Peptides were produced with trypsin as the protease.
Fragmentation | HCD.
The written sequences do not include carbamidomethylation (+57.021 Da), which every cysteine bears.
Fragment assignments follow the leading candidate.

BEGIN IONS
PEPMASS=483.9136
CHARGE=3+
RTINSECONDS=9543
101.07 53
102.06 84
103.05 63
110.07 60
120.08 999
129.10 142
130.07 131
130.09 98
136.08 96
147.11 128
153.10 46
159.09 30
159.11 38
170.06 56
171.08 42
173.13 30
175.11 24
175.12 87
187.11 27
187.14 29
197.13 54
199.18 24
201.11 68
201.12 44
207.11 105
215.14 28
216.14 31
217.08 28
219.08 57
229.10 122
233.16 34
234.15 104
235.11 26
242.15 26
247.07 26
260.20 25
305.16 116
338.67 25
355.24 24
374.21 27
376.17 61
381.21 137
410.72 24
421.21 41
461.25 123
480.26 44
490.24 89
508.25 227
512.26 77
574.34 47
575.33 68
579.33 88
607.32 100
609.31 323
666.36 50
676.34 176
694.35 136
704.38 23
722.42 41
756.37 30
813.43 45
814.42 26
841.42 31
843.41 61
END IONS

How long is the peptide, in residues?
12 residues.

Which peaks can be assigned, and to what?
147.11 y1+ | 234.15 y2+ | 381.21 y3+ | 512.26 y4+ | 609.31 y5+ | 305.16 y5++ | 756.37 y6+ | 843.41 y7+ | 421.21 b3+ | 508.25 b4+ | 607.32 b5+ | 694.35 b6+ | 841.42 b7+ | 129.10 y1-H2O+ | 130.09 y1-NH3+ | 216.14 y2-H2O+ | 490.24 b4-H2O+ | 676.34 b6-H2O+ | 338.67 b6-H2O++ | 480.26 a4+ | 579.33 a5+ | 666.36 a6+ | 813.43 a7+ | 159.11 internal-SV-CO | 187.11 internal-SV | 201.11 internal-PM-CO | 207.11 internal-SF-CO | 229.10 internal-PM | 235.11 internal-SF | 376.17 internal-FPM | 120.08 F immonium | 136.08 Y immonium

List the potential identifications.
* RTYSVSFPMFSK, 99%

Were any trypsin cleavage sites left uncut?
Total missed: 1 (after R1).

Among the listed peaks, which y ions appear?
y1, y2, y3, y4, y5, y6 and y7.

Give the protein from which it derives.
Glutathione peroxidase 7 (GPX7, Q96SL4), residues 106 to 117.